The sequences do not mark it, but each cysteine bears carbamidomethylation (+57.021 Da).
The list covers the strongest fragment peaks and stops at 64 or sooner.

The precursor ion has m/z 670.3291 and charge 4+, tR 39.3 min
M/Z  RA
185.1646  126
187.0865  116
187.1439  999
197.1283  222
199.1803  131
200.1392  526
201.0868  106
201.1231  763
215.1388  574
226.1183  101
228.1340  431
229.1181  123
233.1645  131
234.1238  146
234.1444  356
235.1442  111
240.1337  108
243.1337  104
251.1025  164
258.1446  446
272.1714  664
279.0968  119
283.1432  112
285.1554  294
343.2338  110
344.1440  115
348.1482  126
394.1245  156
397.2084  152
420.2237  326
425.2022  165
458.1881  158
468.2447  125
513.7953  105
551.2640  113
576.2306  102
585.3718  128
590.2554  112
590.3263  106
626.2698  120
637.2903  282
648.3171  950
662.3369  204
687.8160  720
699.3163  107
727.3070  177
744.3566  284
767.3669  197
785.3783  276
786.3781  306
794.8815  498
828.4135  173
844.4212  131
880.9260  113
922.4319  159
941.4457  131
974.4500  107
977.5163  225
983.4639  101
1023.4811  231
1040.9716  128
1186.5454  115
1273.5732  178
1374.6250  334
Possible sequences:
#1 SLGLNLDDYVTITSYTHHPMWSK, 99%
Modified residues: none
Molecular formula: C121H180N30O37S
Precursor mass error: +1.0 ppm
Cleavages seen: 18 of 22
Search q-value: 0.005
Observed mass: 2677.287 Da
Specificity: one end was not made by the enzyme
Peak annotations:
int(TI-28): 187.1439
int(TI-18): 197.1283
int(LN-28): 200.1392
b(2): 201.1231
int(TI): 215.1388
int(LN): 228.1340
int(LD): 229.1181
y(2): 234.1444
b(3)-18: 240.1337
int(SY): 251.1025
b(3): 258.1446
int(DY): 279.0968
int(GLN): 285.1554
int(LDD): 344.1440
int(DDY): 394.1245
y(3): 420.2237
int(NLDD): 458.1881
b(5)-17: 468.2447
y(4): 551.2640
y(10)(2+): 637.2903
y(5): 648.3171
y(11)(2+): 687.8160
y(12)(2+): 744.3566
y(6)-18: 767.3669
y(6): 785.3783
y(13)(2+): 794.8815
b(8): 828.4135
y(14)(2+): 844.4212
y(7): 922.4319
b(9)-17: 974.4500
y(16)(2+): 983.4639
y(8): 1023.4811
y(17)(2+): 1040.9716
y(9): 1186.5454
y(10): 1273.5732
y(11): 1374.6250

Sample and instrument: The protease here was trypsin. How were the spectra acquired? On Q Exactive, using HCD.